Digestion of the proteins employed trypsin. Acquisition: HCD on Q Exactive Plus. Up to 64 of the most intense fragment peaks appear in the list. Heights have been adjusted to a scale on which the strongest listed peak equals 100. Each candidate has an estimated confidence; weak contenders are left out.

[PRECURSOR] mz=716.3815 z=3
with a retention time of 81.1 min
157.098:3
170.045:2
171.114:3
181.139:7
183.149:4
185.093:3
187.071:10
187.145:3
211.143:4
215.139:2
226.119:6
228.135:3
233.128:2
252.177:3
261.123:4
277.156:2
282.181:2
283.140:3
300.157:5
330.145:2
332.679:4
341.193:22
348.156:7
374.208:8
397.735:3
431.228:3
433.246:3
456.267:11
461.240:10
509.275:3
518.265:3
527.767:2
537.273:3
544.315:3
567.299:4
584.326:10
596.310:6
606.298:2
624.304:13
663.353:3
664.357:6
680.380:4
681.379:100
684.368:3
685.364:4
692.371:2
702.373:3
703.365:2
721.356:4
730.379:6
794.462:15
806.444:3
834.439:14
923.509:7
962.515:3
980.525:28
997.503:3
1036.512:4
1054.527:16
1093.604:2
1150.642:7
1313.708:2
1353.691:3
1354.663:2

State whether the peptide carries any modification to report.
Yes. To be listed: a heavy SILAC label on R19.

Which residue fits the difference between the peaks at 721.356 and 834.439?
A residue mass of 113.084, that of leucine or isoleucine (L/I), matches the observed gap of 113.083.

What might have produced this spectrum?
SPYLYPLYGLGELPQGFAR[+6.0201] (confidence 0.99)

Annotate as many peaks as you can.
681.379 -> y6; 980.525 -> y9; 341.193 -> y6^2+; 1054.527 -> b9; 794.462 -> y7; 834.439 -> b7; 624.304 -> b5; 456.267 -> y4; 187.071 -> GE internal; 461.240 -> b4; 584.326 -> y5; 374.208 -> PYL internal; 348.156 -> b3; 923.509 -> y8; 181.139 -> y1; 1150.642 -> y11; 226.119 -> PQ internal; 596.310 -> a5; 664.357 -> y6-NH3; 300.157 -> LGE internal; 261.123 -> PY internal; 721.356 -> b6; 1036.512 -> b9-H2O; 183.149 -> PL-CO internal; 332.679 -> y6-NH3^2+; 211.143 -> PL internal; 567.299 -> y5-NH3; 171.114 -> GL internal; 397.735 -> y7^2+; 252.177 -> y2; 997.503 -> b8; 433.246 -> a4; 228.135 -> GLG internal; 537.273 -> PYLY internal; 544.315 -> PLYGL internal; 157.098 -> a2; 283.140 -> PQG internal; 185.093 -> b2; 431.228 -> PLYG internal; 806.444 -> a7; 962.515 -> y9-H2O; 233.128 -> PY-CO internal; 606.298 -> b5-H2O; 1093.604 -> y10; 1313.708 -> y12; 330.145 -> b3-H2O; 277.156 -> YL internal

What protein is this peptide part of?
Rab GDP dissociation inhibitor alpha (GDI1, P31150), residues 222 to 240 (other genes whose proteins hold it: 1).

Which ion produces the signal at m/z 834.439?
That's b7 at m/z 834.439, in other words the first 7 residues (SPYLYPL), charge 1+.

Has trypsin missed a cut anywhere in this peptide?
Count: 0.